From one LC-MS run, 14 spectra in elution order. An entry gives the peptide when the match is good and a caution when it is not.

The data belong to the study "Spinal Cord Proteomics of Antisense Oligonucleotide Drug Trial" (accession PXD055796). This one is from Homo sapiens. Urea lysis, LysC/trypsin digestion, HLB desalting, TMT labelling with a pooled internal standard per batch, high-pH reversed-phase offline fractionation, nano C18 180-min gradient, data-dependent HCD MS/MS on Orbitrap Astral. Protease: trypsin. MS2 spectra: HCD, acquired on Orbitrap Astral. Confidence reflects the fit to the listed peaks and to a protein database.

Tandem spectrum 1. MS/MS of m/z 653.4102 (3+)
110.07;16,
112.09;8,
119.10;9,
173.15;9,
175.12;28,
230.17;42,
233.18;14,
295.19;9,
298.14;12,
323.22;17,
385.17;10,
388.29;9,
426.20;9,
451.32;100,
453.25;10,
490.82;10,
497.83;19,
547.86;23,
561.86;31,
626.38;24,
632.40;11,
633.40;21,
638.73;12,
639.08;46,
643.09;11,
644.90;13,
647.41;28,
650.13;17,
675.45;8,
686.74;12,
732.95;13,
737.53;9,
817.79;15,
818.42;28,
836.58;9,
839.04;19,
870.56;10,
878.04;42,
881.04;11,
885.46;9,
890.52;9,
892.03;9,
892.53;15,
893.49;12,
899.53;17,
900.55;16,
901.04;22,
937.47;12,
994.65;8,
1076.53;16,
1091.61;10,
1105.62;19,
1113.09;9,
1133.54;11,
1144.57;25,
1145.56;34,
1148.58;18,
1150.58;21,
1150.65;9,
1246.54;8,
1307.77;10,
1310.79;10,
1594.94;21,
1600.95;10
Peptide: (tmtpro)-K(tmtpro)VSAQEVRK(tmtpro) with an M+1 precursor
Probability correct: 0.45
Next best: (tmtpro)-K(tmtpro)VSAQ(deam)EVRK(tmtpro), probability 0.40
Peak assignments (first sequence):
- 451.32: y1
- 561.86: b5^2+
- 647.41: p-17^3+
- 626.38: b6^2+
- 497.83: b4^2+
- 836.58: b2
- 994.65: b4
- 112.09: imm(R-17)

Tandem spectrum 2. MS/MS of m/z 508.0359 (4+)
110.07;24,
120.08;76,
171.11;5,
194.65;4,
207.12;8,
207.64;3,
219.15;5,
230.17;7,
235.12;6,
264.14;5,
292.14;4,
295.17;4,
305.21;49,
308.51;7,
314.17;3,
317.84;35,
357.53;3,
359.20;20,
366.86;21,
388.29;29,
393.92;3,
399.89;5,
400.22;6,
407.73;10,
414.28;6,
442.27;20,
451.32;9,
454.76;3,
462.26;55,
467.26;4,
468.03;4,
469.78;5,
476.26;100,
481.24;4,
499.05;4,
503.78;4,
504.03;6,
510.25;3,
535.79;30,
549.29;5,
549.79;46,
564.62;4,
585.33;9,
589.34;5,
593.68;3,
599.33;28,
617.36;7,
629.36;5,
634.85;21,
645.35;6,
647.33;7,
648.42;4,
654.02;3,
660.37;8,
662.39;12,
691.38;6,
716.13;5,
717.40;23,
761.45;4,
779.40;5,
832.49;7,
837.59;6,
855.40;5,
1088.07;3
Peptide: (tmtpro)-HFAGPHFVAVNN(-nh3)K(tmtpro)
Probability correct: 0.35
Next best: (tmtpro)-HFAGPHFVAVN(-nh3)NK(tmtpro), probability 0.35
Peak assignments (first sequence):
- 476.26: b6^2+
- 120.08: imm(F)
- 305.21: intact tag
- 549.79: b7^2+
- 317.84: b6^3+
- 599.33: b8^2+
- 110.07: imm(H)
- 717.40: b4
- 634.85: b9^2+
- 366.86: b7^3+
- 359.20: b4^2+
- 442.27: b1
- 662.39: y3
- 407.73: b5^2+
- 451.32: y1
- 207.12: int(PH-28)
- 660.37: b3
- 832.49: y5
- 645.35: y3-17
- 504.03: p-17^4+ isotope
- 400.22: b8^3+ isotope
- 414.28: a1
- 235.12: int(PH)
- 399.89: b8^3+
- 589.34: b2
- 171.11: int(VA)
- 292.14: int(GPH)
- 295.17: b2^2+
- 467.26: b6-18^2+
- 761.45: y4
- 503.78: p-17^4+

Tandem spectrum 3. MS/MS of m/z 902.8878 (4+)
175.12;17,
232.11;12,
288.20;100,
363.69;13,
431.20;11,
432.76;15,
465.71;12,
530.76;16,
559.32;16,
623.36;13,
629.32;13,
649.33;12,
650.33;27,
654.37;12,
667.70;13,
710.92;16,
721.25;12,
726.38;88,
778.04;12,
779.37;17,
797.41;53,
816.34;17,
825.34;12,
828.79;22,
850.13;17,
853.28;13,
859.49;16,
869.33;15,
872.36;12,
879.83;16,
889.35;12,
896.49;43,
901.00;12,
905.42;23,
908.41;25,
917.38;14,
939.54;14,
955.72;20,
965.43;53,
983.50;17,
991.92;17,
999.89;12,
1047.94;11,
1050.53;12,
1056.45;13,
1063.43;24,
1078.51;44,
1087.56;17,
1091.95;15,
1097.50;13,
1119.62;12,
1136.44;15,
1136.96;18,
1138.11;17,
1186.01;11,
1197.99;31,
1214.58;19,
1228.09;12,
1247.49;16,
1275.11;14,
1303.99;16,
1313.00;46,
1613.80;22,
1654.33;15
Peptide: (tmtpro)-GQC(cam)EEGLC(cam)VC(cam)EEGYQGPDC(cam)SAVAPPEDLR, carrying a sodium ion in place of a proton (+21.982 Da) at an undetermined site
Probability correct: 0.90
Next best: -
Peak assignments:
- 288.20: y2
- 726.38: y6
- 965.43: b6
- 797.41: y7
- 1078.51: b7
- 896.49: y8
- 650.33: b3
- 908.41: b5
- 1214.58: y11
- 991.92: y18^2+
- 779.37: b4
- 175.12: y1
- 363.69: y6^2+
- 1056.45: y19^2+
- 629.32: y5
- 1186.01: y21^2+
- 1047.94: y19-17^2+

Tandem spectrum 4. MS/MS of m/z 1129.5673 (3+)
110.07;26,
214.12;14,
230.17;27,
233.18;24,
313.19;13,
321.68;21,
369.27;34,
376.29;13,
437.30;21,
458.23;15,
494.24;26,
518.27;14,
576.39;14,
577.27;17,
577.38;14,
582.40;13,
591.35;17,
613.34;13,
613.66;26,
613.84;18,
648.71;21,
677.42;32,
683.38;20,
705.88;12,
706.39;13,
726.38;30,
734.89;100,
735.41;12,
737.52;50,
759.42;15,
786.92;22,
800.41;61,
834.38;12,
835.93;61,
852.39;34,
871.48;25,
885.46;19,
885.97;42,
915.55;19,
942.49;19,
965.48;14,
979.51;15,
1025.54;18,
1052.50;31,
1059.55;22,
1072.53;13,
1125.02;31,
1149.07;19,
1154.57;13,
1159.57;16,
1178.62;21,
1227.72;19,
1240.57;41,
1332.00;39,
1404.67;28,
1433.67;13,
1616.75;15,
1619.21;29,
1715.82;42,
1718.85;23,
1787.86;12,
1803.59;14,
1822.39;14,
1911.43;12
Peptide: (tmtpro)-K(tmtpro)PGC(cam)SSWGMAVNVYSTSITQETMSR with an M+1 precursor
Probability correct: 0.99
Next best: -
Molecular formula: C132[13C]14H235N35[15N]4O46S3 | Stretches of unproven order: P2-S6, V13-Y14, T19-E21, T22-R25
Peak assignments:
- 734.89: b8^2+
- 800.41: b9^2+
- 835.93: b10^2+
- 737.52: b1
- 1715.82: y15
- 1240.57: y11
- 852.39: y7
- 369.27: b1^2+
- 1052.50: y9
- 726.38: b8-17^2+
- 494.24: y4
- 437.30: b3-18^2+
- 942.49: b12^2+
- 885.46: b11^2+
- 613.84: b6^2+ isotope
- 577.27: y10^2+
- 1616.75: y14
- 214.12: int(VN)
- 965.48: y8
- 706.39: b7^2+
- 313.19: int(VNV)
- 613.34: b6^2+
- 834.38: y7-18

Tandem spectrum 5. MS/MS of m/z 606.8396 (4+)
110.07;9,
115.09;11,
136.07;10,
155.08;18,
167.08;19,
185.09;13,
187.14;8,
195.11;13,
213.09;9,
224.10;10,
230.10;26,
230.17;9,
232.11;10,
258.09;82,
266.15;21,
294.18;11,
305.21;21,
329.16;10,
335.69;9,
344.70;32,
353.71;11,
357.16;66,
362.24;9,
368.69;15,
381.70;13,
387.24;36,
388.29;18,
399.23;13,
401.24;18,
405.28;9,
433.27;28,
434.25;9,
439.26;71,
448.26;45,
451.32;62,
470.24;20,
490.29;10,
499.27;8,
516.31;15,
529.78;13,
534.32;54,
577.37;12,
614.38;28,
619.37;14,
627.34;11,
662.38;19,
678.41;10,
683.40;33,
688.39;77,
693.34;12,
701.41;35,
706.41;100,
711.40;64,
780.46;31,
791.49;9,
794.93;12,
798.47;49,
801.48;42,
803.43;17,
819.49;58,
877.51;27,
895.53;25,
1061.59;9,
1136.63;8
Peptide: no confident match

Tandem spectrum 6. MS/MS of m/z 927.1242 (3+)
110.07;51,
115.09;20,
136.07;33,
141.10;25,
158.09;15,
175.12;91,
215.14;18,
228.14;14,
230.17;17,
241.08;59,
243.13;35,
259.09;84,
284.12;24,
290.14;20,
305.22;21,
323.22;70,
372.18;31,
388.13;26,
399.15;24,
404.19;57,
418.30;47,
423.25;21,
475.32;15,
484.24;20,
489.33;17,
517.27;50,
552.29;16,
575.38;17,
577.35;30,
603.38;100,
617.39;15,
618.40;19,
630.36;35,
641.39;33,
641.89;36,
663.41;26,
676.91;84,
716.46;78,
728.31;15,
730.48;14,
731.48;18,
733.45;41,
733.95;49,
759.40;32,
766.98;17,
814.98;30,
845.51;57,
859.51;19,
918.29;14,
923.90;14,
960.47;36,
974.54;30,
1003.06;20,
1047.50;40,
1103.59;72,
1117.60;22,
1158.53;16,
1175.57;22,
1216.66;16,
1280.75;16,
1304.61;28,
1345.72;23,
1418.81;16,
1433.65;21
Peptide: (tmtpro)-LGQLEEELEEEQSNSELLNDR with an M+1 precursor
Probability correct: 0.99
Next best: -
Molecular formula: C109[13C]7H189N29[15N]2O47 | Stretches of unproven order: N14-S15
Peak assignments:
- 603.38: b3
- 175.12: y1
- 259.09: int(EE)
- 716.46: b4
- 1103.59: b7
- 241.08: int(EE-18)
- 845.51: b5
- 404.19: y3
- 517.27: y4
- 418.30: b1
- 1047.50: y9
- 960.47: y8
- 630.36: y5
- 243.13: int(LE)
- 759.40: y6
- 372.18: int(LEE)
- 974.54: b6
- 1304.61: y11
- 388.13: int(EEE)
- 1345.72: b9
- 1175.57: y10
- 305.22: intact tag
- 1433.65: y12
- 290.14: y2
- 215.14: int(LE-28)
- 575.38: a3
- 1158.53: y10-17
- 1216.66: b8
- 158.09: y1-17
- 475.32: b2
- 228.14: int(LN)

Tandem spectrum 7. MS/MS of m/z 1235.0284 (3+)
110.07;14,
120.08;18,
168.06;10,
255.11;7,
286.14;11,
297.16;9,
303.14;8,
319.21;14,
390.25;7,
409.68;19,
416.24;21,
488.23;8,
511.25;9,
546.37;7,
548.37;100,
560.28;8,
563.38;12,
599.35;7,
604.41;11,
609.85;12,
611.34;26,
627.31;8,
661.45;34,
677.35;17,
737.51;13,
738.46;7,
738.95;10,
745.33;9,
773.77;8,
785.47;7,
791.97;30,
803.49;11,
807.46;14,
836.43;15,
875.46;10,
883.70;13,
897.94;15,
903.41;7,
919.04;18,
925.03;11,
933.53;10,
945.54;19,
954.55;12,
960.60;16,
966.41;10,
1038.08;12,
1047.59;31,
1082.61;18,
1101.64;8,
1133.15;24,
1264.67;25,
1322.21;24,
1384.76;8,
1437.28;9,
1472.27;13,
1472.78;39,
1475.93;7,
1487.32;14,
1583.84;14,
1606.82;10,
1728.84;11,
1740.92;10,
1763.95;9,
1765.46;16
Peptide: (tmtpro)-IQFHNVK(tmtpro)PEYLDAYNSLTEAVLPK(tmtpro) with an M+1 precursor
Probability correct: 0.80
Next best: (tmtpro)-IQFHN(deam)VK(tmtpro)PEYLDAYNSLTEAVLPK(tmtpro), probability 0.05
Peak assignments (first sequence):
- 548.37: y2
- 661.45: y3
- 1264.67: b16^2+
- 120.08: imm(F)
- 1082.61: b13^2+
- 960.60: y6
- 110.07: imm(H)
- 1038.08: b12-18^2+

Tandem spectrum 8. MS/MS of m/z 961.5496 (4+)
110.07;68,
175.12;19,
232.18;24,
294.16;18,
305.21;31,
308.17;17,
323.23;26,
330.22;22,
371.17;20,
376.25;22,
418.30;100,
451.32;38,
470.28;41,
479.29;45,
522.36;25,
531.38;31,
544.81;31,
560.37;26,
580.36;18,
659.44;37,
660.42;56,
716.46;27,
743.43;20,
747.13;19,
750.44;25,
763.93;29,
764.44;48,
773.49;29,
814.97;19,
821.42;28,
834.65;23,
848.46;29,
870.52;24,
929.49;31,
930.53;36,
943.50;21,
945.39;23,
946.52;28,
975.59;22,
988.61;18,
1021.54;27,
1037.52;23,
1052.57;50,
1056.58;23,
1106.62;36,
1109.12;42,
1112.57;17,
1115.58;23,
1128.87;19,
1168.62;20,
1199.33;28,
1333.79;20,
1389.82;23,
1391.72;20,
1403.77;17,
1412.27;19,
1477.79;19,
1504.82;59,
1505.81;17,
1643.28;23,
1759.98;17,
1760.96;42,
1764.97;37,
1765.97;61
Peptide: (tmtpro)-AALVGGTTMIIGHVLPDK(tmtpro)ETSLVDAYEK(tmtpro) with an M+2 precursor
Probability correct: 0.90
Next best: -
Molecular formula: C154[13C]21H289N35[15N]6O51S | Stretches of unproven order: A2-L3, I10-G12, V14-V23, D24-A25
Peak assignments:
- 110.07: imm(H)
- 451.32: y1
- 659.44: b4
- 1106.62: b9
- 929.49: y5
- 305.21: intact tag
- 763.93: b13^2+
- 773.49: b6
- 716.46: b5
- 560.37: b3
- 1389.82: b12
- 376.25: b1
- 975.59: b8
- 743.43: y3
- 294.16: int(GHV)
- 580.36: y2
- 308.17: int(IGH)

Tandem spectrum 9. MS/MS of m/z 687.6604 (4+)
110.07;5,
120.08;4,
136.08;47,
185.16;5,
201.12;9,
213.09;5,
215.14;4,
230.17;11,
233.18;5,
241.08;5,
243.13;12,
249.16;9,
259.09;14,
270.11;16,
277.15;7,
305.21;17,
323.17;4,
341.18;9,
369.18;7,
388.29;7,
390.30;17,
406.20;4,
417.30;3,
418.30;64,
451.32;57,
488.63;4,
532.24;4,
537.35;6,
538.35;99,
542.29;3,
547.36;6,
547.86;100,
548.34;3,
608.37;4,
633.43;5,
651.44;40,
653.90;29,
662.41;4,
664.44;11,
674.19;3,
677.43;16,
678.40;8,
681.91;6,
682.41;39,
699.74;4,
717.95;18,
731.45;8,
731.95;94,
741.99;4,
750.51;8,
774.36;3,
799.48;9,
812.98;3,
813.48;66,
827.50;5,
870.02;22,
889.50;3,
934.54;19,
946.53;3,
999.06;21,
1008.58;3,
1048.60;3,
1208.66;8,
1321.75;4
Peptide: (tmtpro)-IPFK(tmtpro)PDGVYIEEVLSK(tmtpro) with an M+1 precursor
Probability correct: 0.99
Next best: -
Molecular formula: C111[13C]21H211N21[15N]6O34 | Stretches of unproven order: P2-F3, P5-D6
Peak assignments:
- 547.86: b4^2+
- 538.35: y2
- 731.95: b8^2+
- 813.48: b9^2+
- 418.30: b1
- 451.32: y1
- 136.08: imm(Y)
- 651.44: y3
- 682.41: b7^2+
- 653.90: b6^2+
- 870.02: b10^2+
- 999.06: b12^2+
- 934.54: b11^2+
- 390.30: a1
- 305.21: intact tag
- 677.43: int(PFK(tmtpro))
- 270.11: int(PDG)
- 259.09: int(EE)
- 243.13: int(IE)
- 201.12: int(LS)
- 249.16: int(YI-28)
- 750.51: y4
- 369.18: int(PDGV)
- 277.15: int(YI)
- 241.08: int(EE-18)
- 213.09: int(PD)
- 633.43: y3-18
- 532.24: int(PDGVY)
- 120.08: imm(F)
- 406.20: int(YIE)
- 215.14: int(IE-28)
- 662.41: b3
- 889.50: int(PFK(tmtpro)PD)
- 1008.58: y6
- 946.53: int(PFK(tmtpro)PDG)
- 1048.60: b13^2+

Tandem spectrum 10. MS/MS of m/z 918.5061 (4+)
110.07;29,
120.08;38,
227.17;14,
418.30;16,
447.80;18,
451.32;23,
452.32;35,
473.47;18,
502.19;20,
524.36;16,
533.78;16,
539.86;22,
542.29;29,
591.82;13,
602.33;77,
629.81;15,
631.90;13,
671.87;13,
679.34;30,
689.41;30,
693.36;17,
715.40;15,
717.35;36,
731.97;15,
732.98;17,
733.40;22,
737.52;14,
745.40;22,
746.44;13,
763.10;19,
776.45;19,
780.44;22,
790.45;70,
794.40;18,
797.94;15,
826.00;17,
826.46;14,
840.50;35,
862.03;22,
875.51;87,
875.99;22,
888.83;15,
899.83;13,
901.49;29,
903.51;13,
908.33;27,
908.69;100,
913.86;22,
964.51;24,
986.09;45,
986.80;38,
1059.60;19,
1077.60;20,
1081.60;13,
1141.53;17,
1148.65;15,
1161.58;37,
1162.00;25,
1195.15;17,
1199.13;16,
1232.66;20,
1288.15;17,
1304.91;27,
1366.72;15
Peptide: (tmtpro)-K(tmtpro)DLLPSDMAVALLEAQAGTGHIIDPATSAR with an M+1 precursor
Probability correct: 0.85
Next best: -
Molecular formula: C148[13C]14H271N39[15N]4O50S | Stretches of unproven order: D2-L4, P5-S6, V10-A11, L12-Q16, A17-I23, P25-R30
Peak assignments:
- 875.51: b11^2+
- 602.33: y6
- 790.45: b9^2+
- 717.35: y7
- 689.41: b7^2+
- 110.07: imm(H)
- 539.86: b4^2+
- 502.19: int(PSDMA)
- 1288.15: y26-17^2+
- 1366.72: y14
- 737.52: b1
- 631.90: b6^2+
- 1081.60: y22^2+

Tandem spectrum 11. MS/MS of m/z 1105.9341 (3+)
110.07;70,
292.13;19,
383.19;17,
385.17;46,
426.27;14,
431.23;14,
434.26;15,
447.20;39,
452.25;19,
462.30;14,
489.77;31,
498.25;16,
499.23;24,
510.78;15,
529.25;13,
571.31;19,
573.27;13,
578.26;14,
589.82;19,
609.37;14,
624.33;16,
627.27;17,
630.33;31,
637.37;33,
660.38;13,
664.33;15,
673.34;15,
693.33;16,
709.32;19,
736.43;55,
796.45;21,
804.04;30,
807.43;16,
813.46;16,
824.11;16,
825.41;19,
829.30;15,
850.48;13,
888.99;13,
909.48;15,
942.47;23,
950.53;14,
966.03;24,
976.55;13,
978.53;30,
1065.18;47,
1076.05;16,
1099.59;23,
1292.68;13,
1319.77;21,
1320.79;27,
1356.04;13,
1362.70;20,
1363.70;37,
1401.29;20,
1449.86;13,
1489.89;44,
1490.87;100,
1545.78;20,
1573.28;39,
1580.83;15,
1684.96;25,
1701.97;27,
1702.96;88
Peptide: (tmtpro)-NAFVNQPTADLHPN(deam)GLPPSYTIILLFR with an M+2 precursor
Probability correct: 0.60
Next best: -
Peak assignments:
- 1702.96: y15 isotope
- 110.07: imm(H)
- 736.43: b4
- 1489.89: y13
- 637.37: b3
- 978.53: b6
- 1701.97: y15
- 1684.96: y15-17
- 1099.59: p-17^3+
- 1319.77: y11
- 1362.70: b10
- 950.53: a6
- 462.30: a2
- 609.37: a3
- 660.38: y11^2+
- 976.55: y17^2+
- 850.48: b5

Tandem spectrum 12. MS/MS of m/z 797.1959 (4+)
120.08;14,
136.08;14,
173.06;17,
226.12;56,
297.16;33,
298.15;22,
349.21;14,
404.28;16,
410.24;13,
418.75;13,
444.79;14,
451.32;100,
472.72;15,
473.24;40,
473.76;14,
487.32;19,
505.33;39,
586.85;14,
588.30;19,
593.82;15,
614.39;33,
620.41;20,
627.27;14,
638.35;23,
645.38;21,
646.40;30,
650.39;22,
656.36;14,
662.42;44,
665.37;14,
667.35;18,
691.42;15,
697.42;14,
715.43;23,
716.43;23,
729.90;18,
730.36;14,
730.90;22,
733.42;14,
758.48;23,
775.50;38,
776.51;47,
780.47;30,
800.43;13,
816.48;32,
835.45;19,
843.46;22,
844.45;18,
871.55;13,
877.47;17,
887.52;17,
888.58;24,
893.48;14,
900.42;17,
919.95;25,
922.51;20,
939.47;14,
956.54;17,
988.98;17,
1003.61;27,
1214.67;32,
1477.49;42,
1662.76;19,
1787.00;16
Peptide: (tmtpro)-VTR(cit)ILDGGNPFLDVPQALSATTYK(tmtpro)
Probability correct: 0.40
Next best: -
Peak assignments:
- 451.32: y1
- 226.12: int(PQ)
- 662.42: b3
- 473.24: int(PFLD)
- 505.33: b2
- 775.50: b4
- 614.39: y2
- 297.16: int(PQA)
- 1214.67: b9-17
- 816.48: y4
- 1003.61: b6
- 888.58: b5
- 758.48: b4-17
- 715.43: y3
- 843.46: b13-18^2+
- 645.38: b3-17
- 487.32: b2-18
- 729.90: b11-17^2+
- 887.52: y5
- 956.54: y6-18
- 173.06: int(DG)
- 404.28: b1
- 656.36: b10-17^2+
- 349.21: y3-18^2+
- 893.48: b14-17^2+
- 444.79: b5^2+
- 136.08: imm(Y)
- 120.08: imm(F)
- 733.42: y11-17^2+
- 697.42: y3-18
- 871.55: b5-17
- 410.24: int(PQAL)

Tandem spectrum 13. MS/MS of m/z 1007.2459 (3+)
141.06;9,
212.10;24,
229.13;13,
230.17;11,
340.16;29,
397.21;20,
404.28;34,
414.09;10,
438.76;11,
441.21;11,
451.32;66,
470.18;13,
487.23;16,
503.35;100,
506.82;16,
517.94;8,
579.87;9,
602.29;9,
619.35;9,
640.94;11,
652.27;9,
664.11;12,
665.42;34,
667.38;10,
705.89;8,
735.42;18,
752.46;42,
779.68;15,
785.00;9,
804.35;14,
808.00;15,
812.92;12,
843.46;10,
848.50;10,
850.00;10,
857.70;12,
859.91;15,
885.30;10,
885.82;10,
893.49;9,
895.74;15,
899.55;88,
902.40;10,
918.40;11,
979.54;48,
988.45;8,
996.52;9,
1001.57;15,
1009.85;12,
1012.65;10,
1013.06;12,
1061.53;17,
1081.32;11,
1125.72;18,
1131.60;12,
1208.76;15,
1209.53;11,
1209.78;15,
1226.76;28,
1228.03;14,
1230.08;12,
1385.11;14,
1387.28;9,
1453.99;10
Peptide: (tmtpro)-VVPLADIITPNQFEAELLSGR(cit)K(tmtpro)
Probability correct: 0.40
Next best: -
Peak assignments:
- 503.35: b2
- 899.55: b6
- 451.32: y1
- 752.46: y4
- 665.42: y3
- 404.28: b1
- 340.16: int(PNQ)
- 1226.76: b9
- 212.10: int(PN)
- 397.21: int(PLAD)
- 1125.72: b8
- 735.42: y4-17
- 487.23: int(PNQF)
- 1208.76: b9-18
- 1001.57: p-17^3+
- 441.21: int(TPNQ)
- 1012.65: b7

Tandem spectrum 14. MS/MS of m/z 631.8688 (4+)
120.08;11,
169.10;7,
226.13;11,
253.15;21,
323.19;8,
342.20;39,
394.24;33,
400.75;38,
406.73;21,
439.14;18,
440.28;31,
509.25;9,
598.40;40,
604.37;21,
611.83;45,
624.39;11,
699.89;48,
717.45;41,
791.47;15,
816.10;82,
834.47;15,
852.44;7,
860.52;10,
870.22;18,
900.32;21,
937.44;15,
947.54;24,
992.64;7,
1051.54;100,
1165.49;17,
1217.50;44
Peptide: (tmtpro)-ELGLTEQDIIDLPALFK(tmtpro) with an M+1 precursor
Probability correct: 0.85
Next best: -
Molecular formula: C104[13C]14H193N21[15N]4O34 | Stretches of unproven order: E1-G3, T5-E6, Q7-D11, P13-L15, F16-K17
Peak assignments:
- 717.45: b4
- 598.40: y2
- 440.28: y5^2+
- 947.54: b6
- 604.37: b3
- 120.08: imm(F)
- 992.64: y6